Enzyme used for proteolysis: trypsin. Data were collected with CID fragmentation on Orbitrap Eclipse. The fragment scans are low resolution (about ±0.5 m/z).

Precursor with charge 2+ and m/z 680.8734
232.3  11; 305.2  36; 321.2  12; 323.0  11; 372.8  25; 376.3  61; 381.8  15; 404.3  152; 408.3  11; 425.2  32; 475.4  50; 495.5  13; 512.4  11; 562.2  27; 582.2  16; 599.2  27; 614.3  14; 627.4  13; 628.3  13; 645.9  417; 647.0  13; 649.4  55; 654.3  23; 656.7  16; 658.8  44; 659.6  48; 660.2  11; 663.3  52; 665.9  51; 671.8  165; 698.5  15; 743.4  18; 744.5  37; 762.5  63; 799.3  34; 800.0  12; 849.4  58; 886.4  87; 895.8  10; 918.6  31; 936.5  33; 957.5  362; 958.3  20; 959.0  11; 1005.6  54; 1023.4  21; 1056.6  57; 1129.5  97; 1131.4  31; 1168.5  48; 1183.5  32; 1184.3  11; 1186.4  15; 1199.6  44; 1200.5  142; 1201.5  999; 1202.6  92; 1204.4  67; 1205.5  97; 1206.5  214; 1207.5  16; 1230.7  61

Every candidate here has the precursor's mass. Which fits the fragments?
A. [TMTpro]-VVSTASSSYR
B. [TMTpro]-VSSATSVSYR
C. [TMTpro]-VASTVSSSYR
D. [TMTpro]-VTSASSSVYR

[TMTpro]-VASTVSSSYR, candidate C.

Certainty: 0.99
Fragment ions: 425.2: y3 +SYR; 599.2: y5 +SS; 799.3: y7 +TV; 886.4: y8 +S; 957.5: y9 +A; 404.3: b1 +[TMTpro]-V; 475.4: b2 +A; 663.3: b4 +ST; 762.5: b5 +V; 849.4: b6 +S; 936.5: b7 +S; 744.5: b5-H2O; 918.6: b7-H2O; 1005.6: b8-H2O; 376.3: a1; 671.8: precursor-H2O²⁺